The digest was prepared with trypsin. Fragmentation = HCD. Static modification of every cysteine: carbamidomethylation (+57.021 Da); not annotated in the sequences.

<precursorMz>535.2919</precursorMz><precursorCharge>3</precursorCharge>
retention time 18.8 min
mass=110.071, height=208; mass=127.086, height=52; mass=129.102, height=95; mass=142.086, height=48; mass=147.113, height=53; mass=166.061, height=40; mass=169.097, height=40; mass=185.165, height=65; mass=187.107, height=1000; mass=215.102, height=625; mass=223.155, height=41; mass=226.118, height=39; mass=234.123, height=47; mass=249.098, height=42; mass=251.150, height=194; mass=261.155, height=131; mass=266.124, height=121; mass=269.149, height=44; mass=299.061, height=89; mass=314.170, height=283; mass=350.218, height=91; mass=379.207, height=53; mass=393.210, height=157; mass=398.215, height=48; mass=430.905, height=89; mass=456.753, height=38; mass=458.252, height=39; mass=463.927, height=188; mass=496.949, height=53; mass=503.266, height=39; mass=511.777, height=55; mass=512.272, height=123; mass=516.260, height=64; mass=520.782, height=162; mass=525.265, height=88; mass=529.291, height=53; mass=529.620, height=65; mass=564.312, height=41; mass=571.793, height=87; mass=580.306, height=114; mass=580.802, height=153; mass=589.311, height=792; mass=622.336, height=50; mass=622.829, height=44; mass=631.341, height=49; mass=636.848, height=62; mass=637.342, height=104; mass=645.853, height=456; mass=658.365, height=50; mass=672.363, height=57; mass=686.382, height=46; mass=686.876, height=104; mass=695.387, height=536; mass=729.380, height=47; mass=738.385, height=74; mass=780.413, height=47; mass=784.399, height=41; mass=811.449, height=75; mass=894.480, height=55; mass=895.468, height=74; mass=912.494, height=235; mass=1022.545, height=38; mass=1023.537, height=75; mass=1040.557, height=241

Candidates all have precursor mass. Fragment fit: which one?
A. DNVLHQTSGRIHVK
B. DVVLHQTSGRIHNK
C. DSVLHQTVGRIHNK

B; DVVLHQTSGRIHNK. Matches among the b and y ions: 2 for A, 16 for B and 5 for C.

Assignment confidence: 0.99
Interpreted peaks: {"Imm-H": 110.071, "y_1-H2O": 129.102, "y_1": 147.113, "a_2": 187.107, "b_2": 215.102, "internal-LH-CO": 223.155, "internal-LH": 251.150, "y_2": 261.155, "internal-HQ": 266.124, "b_3": 314.170, "internal-VLH": 350.218, "internal-LHQ": 379.207, "y_3": 398.215, "y_11+++": 430.905, "y_8++": 456.753, "y_12+++": 463.927, "y_13+++": 496.949, "y_9-H2O++": 511.777, "y_9-NH3++": 512.272, "y_9++": 520.782, "prec-H2O+++": 529.291, "prec-NH3+++": 529.620, "b_5": 564.312, "y_10-H2O++": 580.306, "y_10-NH3++": 580.802, "y_10++": 589.311, "y_11-H2O++": 636.848, "y_11-NH3++": 637.342, "y_11++": 645.853, "b_12++": 672.363, "y_12-H2O++": 686.382, "y_12-NH3++": 686.876, "y_12++": 695.387, "b_13++": 729.380, "y_7": 811.449, "y_8-H2O": 894.480, "y_8-NH3": 895.468, "y_8": 912.494, "y_9-H2O": 1022.545, "y_9-NH3": 1023.537, "y_9": 1040.557}